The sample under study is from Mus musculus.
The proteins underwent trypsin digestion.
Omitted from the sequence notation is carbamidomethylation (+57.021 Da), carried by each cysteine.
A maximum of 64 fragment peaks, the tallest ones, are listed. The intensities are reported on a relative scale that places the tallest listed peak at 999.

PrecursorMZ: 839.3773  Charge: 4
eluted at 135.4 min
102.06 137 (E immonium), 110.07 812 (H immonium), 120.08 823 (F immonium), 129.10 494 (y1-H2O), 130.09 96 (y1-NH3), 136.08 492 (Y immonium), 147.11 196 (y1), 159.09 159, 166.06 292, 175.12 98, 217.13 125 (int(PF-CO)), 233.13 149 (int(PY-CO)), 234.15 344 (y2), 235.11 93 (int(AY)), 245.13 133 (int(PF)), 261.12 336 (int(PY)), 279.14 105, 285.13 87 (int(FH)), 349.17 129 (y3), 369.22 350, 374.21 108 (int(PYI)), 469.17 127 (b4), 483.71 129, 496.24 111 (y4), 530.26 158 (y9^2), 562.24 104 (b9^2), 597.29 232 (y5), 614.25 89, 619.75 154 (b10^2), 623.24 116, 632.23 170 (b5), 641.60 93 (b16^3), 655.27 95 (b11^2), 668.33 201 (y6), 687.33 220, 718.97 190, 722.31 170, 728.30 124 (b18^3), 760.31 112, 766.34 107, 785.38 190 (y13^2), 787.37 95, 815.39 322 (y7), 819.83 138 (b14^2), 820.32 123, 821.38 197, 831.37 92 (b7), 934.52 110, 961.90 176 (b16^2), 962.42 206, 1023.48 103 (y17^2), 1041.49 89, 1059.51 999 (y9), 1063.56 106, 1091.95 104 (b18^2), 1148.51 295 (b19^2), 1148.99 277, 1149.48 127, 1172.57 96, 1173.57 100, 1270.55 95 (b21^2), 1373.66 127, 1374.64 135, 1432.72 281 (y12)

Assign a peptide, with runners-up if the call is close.
#1 DSEHYKAYEDAAEEFHPYIPFFATFDSK - 99%

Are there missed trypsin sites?
1, namely after K6.